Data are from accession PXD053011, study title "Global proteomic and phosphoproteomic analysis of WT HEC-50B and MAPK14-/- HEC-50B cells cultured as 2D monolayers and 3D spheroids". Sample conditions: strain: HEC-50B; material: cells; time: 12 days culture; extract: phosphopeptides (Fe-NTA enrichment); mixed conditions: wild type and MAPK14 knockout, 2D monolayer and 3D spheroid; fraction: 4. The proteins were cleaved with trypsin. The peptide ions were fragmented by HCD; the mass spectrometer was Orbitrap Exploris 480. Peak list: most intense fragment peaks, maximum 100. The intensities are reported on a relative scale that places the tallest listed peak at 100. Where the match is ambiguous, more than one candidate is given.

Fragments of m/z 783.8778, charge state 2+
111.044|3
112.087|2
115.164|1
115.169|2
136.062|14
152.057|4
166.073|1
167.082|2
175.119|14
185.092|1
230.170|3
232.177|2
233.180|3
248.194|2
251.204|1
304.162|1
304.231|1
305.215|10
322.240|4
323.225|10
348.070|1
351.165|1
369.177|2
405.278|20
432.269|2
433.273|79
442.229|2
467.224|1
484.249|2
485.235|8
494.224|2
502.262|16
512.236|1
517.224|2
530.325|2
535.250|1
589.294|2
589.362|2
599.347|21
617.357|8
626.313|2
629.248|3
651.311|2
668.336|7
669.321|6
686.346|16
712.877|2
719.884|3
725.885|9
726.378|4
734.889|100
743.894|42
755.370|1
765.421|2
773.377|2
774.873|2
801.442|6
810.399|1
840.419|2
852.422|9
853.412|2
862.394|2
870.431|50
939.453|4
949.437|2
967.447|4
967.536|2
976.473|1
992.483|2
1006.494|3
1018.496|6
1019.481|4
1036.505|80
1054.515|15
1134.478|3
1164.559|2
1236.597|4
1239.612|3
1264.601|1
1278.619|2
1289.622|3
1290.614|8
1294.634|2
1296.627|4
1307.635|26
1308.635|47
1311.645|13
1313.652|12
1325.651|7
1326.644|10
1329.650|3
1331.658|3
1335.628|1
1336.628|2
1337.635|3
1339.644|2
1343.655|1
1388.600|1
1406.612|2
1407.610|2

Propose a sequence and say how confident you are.
[+304.2071]-QPS[+79.9663]PSPSPTER
Match probability: 98%

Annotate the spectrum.
precursor-H3PO4++ (734.889), y10-H3PO4 (1036.505), b1 (433.273), y8 (870.431), b3-H3PO4 (599.347), a1 (405.278), y6 (686.346), y4 (502.262), y1 (175.119), intact tag (305.215), y8-H2O (852.422), y4-NH3 (485.235), y6-H2O (668.336), y9-H3PO4 (939.453), y10 (1134.478), precursor-H2O++ (774.873), y8-NH3 (853.412), Imm-R-NH3 (112.087), y7 (773.377), int(PSPS) (369.177), b2 (530.325), y4-H2O (484.249), int(PS-H2O) (167.082), y5 (589.294), y2 (304.162), y7-H2O (755.370), int(PS) (185.092), int(PSPTE) (512.236)

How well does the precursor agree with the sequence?
Using the theoretical m/z of 783.8778, one obtains an error of -0.1 ppm.

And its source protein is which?
Protein PML (PML, P29590), residues 34 to 44.

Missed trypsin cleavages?
The peptide contains none.

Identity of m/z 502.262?
Ion y4 is the peak at m/z 502.262: the last 4 residues (PTER), charge 1+.